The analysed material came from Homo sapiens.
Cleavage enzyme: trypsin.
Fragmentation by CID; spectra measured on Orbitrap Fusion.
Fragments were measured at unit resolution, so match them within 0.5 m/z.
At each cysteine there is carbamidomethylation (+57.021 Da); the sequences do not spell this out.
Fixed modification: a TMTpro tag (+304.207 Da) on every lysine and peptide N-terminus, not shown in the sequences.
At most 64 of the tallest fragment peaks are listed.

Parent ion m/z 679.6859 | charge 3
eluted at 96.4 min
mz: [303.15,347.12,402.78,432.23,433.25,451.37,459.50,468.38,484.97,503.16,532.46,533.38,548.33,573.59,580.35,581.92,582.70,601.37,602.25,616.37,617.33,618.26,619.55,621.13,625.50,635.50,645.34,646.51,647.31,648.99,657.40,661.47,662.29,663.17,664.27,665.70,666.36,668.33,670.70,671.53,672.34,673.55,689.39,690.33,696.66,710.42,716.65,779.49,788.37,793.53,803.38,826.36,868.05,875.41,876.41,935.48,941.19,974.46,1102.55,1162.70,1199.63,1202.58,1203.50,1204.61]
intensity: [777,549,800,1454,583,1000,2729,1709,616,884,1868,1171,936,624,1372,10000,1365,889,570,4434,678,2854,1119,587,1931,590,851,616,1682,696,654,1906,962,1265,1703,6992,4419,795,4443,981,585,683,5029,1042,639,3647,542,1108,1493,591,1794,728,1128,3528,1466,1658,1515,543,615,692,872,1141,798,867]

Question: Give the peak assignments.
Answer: 303.15 is y2, 432.23 is y3, 468.38 is b5^2, 503.16 is y4, 532.46 is b6^2, 581.92 is b7^2, 616.37 is b8-H2O^2, 618.26 is y5, 625.50 is b8^2, 665.70 is b9-H2O^2, 689.39 is y6, 690.33 is y6 isotope, 710.42 is b10^2, 788.37 is y7, 803.38 is b12^2 or y14^2, 868.05 is b13^2, 875.41 is y8, 876.41 is y8 isotope, 935.48 is b5, 974.46 is y9, 1102.55 is y10, 1162.70 is b7

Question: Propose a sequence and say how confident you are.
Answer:
1. QCQTLQVSVADAEQR [high, 99%]

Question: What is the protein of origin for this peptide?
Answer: Keratin, type II cytoskeletal 4 (KRT4, P19013), residues 375 to 389.

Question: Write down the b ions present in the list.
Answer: b5, b6, b7, b8, b10 and b13.

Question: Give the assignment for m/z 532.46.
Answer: The m/z 532.46 peak is b6^2, meaning the first 6 residues (QCQTLQ), charge 2+.

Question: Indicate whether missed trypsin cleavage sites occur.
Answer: No.